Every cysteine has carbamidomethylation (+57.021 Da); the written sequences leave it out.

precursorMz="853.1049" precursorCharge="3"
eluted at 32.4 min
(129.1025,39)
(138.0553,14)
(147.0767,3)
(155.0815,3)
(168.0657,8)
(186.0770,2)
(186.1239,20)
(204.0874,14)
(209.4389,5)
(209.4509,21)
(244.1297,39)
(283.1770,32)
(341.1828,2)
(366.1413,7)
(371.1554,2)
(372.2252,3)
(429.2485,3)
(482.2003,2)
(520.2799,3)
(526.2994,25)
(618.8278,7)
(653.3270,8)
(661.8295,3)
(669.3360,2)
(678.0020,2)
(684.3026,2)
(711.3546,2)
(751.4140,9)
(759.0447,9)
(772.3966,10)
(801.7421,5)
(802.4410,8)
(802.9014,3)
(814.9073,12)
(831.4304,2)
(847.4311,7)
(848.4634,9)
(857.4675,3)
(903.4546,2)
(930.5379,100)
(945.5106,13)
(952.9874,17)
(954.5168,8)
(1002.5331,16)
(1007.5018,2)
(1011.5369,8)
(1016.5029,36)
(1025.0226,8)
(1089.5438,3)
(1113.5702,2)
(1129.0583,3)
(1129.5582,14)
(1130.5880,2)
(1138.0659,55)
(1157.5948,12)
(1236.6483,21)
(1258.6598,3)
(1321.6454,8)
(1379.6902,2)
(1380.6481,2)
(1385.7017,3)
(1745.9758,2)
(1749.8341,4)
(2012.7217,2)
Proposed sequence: PGKPEGSPSQGGNKPQGPPPHPGKPQ (0.99)
Calculated mass: 2556.2833 Da; Intensity explained: 52%; Cleavages seen: 14 of 25
Ions assigned: 147.08 -> y1 +Q; 244.13 -> y2 +P; 372.23 -> y3 +K; 429.25 -> y4 +G; 526.30 -> y5 +P; 857.47 -> y8 +PPH; 954.52 -> y9 +P; 1011.54 -> y10 +G; 1236.65 -> y12 +PQ; 618.83 -> y12^2; 952.99 -> y19^2; 1025.02 -> y21^2 +GS; 1089.54 -> y22^2 +E; 1138.07 -> y23^2 +P; 759.04 -> y23^3; 801.74 -> y24^3 +K; 155.08 -> b2 +PG; 283.18 -> b3 +K; 653.33 -> b7; 1321.65 -> b14; 1016.50 -> b21^2; 1157.59 -> b24^2 +PGK; 1129.06 -> y23-H2O^2; 1129.56 -> y23-NH3^2; 1007.50 -> b21-H2O^2; 847.43 -> p-NH3^3; 186.12 -> internal GK; 371.16 -> internal PEGS

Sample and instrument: The origin of the sample is Homo sapiens. Conditions of this sample: material: stimulated saliva; extract: LysC and trypsin digest; method: nano-LC C18 reversed phase, Q Exactive HF, top12 DDA HCD. The method of fragmentation was HCD.